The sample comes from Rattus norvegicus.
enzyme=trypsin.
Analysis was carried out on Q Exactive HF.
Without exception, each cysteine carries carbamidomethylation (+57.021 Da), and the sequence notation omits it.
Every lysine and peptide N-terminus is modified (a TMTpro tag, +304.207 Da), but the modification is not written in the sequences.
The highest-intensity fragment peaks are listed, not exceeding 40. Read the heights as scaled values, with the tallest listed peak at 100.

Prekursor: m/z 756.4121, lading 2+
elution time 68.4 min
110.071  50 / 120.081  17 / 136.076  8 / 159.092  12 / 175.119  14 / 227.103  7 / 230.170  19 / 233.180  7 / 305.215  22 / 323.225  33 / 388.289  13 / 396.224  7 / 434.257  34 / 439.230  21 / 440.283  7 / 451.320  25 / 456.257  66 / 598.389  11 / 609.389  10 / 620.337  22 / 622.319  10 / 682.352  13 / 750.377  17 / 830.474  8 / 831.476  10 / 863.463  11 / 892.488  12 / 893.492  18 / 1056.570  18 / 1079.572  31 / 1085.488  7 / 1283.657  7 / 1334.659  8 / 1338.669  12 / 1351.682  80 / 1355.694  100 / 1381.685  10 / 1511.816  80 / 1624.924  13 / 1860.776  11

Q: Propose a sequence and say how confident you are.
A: EWPLPEPPSR
Confidence: 99%

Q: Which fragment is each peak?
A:
m/z 175.119: y1
m/z 456.257: y4
m/z 682.352: y6
m/z 892.488: y8
m/z 434.257: b1
m/z 620.337: b2
m/z 830.474: b4
m/z 1056.570: b6
m/z 439.230: y4-NH3
m/z 1511.816: precursor
m/z 159.092: Imm-W
m/z 305.215: cleaved tag